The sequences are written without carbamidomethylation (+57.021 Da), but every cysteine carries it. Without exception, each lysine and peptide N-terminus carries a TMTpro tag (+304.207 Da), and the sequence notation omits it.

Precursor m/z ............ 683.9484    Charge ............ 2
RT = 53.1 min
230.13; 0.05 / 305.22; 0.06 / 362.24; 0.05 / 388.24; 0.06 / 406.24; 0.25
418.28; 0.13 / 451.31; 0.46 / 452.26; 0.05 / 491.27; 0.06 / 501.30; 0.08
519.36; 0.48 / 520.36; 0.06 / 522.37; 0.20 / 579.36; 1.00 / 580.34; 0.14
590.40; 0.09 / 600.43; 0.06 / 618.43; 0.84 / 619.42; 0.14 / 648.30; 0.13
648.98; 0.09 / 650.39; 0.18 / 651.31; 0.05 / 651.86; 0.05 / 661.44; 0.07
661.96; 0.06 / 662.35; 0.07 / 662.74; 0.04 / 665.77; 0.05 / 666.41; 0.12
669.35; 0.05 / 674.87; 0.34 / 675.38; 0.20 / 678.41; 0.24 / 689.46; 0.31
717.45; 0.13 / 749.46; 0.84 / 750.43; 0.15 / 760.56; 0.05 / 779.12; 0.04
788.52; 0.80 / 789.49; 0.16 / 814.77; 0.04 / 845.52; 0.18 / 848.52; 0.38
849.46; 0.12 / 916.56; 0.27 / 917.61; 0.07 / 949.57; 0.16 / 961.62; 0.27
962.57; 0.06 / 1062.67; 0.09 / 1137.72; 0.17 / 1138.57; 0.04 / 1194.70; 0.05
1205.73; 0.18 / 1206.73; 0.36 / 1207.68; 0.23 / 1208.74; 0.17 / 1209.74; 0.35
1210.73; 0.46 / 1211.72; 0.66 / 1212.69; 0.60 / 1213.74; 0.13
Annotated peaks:
406.24 → b1
451.31 → y1
452.26 → y1+i
491.27 → a2
501.30 → b2-H2O
519.36 → b2
520.36 → b2+i
522.37 → y2
579.36 → y3
580.34 → y3+i
590.40 → a3
600.43 → b3-H2O
618.43 → b3
619.42 → b3+i
674.87 → p-H2O(2+)
678.41 → y4
689.46 → b4
749.46 → y5
750.43 → y5+i
760.56 → a5
788.52 → b5
789.49 → b5+i
845.52 → b6
848.52 → y6
849.46 → y6+i
916.56 → b7
917.61 → b7+i
961.62 → y7
962.57 → y7+i
Potential peptides:
1. TLVAVGAK (prob. 0.99)
Modified residues: only the fixed ones; Molecular formula: C50[13C]14H113N11[15N]4O16; Precursor error: -1.3 ppm; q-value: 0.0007; Protein: WD repeat-containing protein 76 (WDR76, Q9H967); Taxon: Homo sapiens; Precursor neutral mass: 1365.882 Da

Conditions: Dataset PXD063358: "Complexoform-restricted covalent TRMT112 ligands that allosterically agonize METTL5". Biological source: Homo sapiens. Sample conditions: strain: Ramos; material: cells; extract: streptavidin enrichment of probe-labelled proteins (protein-directed ABPP); method: TMT multiplex, MS3, Orbitrap; multiplexed conditions: DMSO or competitors FWG-1A, FWG-1B, FWG-2A, FWG-2B (50 µM, 3 h) followed by alkyne probes FWG-3A, FWG-3B, FWG-4A, FWG-4B (10 µM, 1 h); fraction: 09. The peptides come from proteins digested with trypsin. Fragmentation: CID. The fragment scans are low resolution (about ±0.5 m/z).